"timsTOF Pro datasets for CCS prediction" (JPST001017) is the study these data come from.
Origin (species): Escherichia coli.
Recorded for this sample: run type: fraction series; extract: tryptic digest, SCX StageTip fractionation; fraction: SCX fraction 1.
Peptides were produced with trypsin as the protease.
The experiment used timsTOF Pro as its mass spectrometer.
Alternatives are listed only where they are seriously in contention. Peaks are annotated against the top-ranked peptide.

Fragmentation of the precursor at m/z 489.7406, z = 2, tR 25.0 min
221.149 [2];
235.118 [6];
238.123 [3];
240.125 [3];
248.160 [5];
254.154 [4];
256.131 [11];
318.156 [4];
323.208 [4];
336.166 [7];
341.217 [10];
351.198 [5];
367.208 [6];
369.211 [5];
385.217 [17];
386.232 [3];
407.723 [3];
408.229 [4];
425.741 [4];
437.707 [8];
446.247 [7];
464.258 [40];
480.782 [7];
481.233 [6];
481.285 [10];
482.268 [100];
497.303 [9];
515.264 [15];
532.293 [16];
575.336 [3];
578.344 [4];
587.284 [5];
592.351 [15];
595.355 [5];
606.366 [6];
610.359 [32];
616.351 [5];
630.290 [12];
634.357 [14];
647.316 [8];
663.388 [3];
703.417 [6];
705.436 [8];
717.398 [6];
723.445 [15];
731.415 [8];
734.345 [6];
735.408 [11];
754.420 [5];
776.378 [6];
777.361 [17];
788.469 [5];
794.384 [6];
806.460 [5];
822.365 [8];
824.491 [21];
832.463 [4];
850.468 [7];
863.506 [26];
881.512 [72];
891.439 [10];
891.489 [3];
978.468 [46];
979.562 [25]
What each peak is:
m/z 532.293: y(5)
m/z 647.316: y(6)
m/z 794.384: y(7)
m/z 891.439: y(8)
m/z 515.264: y(5)-NH3
m/z 630.290: y(6)-NH3
m/z 776.378: y(7)-H2O
m/z 777.361: y(7)-NH3
m/z 437.707: y(8)-NH3++
m/z 481.233: parent-NH3++
Candidate: SPFDSGGRR - 0.90
Elemental formula: C40H63N15O14; Error: -1.3 ppm; Intensity explained: 14%; Bond coverage: 4 of 8; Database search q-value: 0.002; Organism: Escherichia coli; Neutral mass: 977.467 Da